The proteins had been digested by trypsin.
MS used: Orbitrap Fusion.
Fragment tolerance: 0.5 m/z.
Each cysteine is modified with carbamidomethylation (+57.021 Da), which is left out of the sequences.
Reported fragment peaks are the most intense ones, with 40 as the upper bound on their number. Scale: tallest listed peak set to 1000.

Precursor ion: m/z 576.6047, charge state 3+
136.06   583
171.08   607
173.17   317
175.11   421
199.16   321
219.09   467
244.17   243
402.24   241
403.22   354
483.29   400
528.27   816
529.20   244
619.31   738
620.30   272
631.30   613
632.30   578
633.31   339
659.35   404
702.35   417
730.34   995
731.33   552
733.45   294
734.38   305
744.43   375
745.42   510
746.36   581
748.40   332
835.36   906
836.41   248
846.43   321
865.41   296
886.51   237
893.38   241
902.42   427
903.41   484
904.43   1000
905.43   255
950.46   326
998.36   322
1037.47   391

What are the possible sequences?
* RGVNTMAYSESEIDR (high)

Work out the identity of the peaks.
136.06: immonium Y
175.11: y(1)
403.22: y(3)
528.27: b(5)
529.20: b(5) 13C
619.31: y(5)
620.30: y(5) 13C
659.35: b(6)
730.34: b(7)
731.33: b(7) 13C
748.40: y(6)
835.36: y(7)
836.41: y(7) 13C
865.41: a(8)
893.38: b(8)
998.36: y(8)